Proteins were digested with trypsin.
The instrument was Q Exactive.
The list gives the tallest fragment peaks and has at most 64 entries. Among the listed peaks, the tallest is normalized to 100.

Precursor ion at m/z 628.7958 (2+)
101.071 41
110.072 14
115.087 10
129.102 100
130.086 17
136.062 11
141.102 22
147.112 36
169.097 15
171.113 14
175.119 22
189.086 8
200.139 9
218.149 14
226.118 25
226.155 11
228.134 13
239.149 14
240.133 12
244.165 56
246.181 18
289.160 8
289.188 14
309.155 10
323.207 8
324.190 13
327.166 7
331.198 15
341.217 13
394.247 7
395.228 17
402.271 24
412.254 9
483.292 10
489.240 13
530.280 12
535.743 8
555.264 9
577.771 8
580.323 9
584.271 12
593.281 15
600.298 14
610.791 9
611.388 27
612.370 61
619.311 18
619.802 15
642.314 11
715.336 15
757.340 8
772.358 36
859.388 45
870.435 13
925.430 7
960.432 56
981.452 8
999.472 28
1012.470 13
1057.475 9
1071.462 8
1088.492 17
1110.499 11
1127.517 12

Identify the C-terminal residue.
Arginine, symbol R.

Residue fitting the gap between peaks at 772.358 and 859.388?
The interval measures 87.030 and matches serine (S), residue mass 87.032.

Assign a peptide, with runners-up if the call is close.
#1 APQTSGPEAENR [almost certain]

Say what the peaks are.
175.119: y1
289.160: y2
489.240: y4
715.336: y6
772.358: y7
859.388: y8
960.432: y9
1088.492: y10
593.281: y11++
169.097: b2
1071.462: y10-NH3
535.743: y10-H2O++
584.271: y11-H2O++
141.102: a2
309.155: int PQT-H2O
327.166: int PQT
101.071: immonium Q

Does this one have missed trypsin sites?
Missed cleavages: none.

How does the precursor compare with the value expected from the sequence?
Using the theoretical m/z of 628.7969, one obtains an error of -1.8 ppm.

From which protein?
RCSD domain containing 1 (RCSD1, F7E4L3, Macaca mulatta), residues 283 to 294 (other genes whose proteins hold it: 1).

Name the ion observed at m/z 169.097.
The peak at m/z 169.097 is the ion b2, which here means the first 2 residues (AP), charge 1+.